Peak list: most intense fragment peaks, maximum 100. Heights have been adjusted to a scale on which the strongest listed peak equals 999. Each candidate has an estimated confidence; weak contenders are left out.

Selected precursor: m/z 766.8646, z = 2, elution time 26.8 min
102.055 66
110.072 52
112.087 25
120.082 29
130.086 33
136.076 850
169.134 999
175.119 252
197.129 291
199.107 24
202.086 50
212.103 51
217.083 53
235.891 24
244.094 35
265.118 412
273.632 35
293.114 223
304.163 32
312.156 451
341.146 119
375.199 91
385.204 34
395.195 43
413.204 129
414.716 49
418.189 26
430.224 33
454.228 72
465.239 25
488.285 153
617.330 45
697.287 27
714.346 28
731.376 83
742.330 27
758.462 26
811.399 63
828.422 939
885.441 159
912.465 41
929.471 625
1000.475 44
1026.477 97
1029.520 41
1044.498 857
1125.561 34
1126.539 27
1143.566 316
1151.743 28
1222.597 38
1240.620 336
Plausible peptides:
#1 YEPVDTPNEIAER | 0.99
Modified residues: none
Theoretical neutral mass: 1531.7155 Da
Precursor mass error: -0.5 ppm
Intensity explained: 90%
Neutral mass: 1531.715 Da
Explained peaks: 175.12 (y1 +R), 304.16 (y2 +E), 375.20 (y3 +A), 488.29 (y4 +I), 617.33 (y5 +E), 731.38 (y6 +N), 828.42 (y7 +P), 414.72 (y7^2), 929.47 (y8 +T), 465.24 (y8^2), 1044.50 (y9 +D), 1143.57 (y10 +V), 1240.62 (y11 +P), 293.11 (b2 +YE), 714.35 (y6-NH3), 811.40 (y7-NH3), 1125.56 (y10-H2O), 1126.54 (y10-NH3), 265.12 (a2), 169.13 (int PV-CO), 197.13 (int PV), 199.11 (int TP), 212.10 (int PN), 217.08 (int DT), 244.09 (int NE), 312.16 (int PVD), 341.15 (int PNE), 413.20 (int PVDT), 454.23 (int PNEI), 102.06 (immonium E), 112.09 (immonium R-NH3), 136.08 (immonium Y)

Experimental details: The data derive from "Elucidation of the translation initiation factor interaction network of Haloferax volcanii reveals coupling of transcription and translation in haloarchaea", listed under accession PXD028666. Taxonomy: Haloferax volcanii. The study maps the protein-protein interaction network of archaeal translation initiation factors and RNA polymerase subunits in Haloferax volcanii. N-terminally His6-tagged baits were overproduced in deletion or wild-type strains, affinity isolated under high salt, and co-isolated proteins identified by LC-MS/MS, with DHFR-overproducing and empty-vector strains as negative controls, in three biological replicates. Experimental condition: material: cytoplasmic extract, nickel affinity eluate; extract: His6-tag co-affinity isolation, tryptic digest. Protease: trypsin. Peptides were fragmented with HCD and the spectra were recorded on LTQ Orbitrap Velos.